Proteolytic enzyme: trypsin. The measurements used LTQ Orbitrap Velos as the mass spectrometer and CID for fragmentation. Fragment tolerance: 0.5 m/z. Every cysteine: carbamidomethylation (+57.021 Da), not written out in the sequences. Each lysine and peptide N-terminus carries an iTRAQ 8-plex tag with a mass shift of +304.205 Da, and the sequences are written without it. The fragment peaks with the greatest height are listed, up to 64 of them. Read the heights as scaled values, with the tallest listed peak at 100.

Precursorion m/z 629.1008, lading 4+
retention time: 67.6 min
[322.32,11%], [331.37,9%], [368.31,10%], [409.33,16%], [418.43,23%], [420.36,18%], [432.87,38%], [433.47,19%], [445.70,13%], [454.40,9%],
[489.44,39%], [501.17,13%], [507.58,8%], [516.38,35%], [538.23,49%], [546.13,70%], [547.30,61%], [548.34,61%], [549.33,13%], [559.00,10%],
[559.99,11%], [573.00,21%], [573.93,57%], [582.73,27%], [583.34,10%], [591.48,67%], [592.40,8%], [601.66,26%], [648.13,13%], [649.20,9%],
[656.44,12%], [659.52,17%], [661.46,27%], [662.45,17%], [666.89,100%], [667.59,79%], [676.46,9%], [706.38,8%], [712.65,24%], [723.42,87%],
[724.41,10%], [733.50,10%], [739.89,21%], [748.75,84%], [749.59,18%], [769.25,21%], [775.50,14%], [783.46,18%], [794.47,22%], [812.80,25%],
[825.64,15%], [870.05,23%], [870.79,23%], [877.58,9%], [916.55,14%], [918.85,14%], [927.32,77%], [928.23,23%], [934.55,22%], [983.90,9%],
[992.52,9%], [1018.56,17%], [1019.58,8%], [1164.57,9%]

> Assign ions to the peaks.
368.31  y_3++
420.36  b_1
432.87  y_4++
489.44  y_5++
546.13  y_6++
548.34  b_2
549.33  b_2 iso1
591.48  b_7++
648.13  b_8++
661.46  b_3
666.89  y_8++
712.65  b_9++
748.75  y_9++
769.25  b_10++
775.50  b_4
812.80  y_10++
825.64  b_11++
870.05  y_11++
927.32  y_12++
983.90  y_13++
1018.56  b_6
1019.58  b_6 iso1

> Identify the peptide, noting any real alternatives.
{"DQLNDQYLELLEKQR": "99%"}

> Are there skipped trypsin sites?
1, located after K13.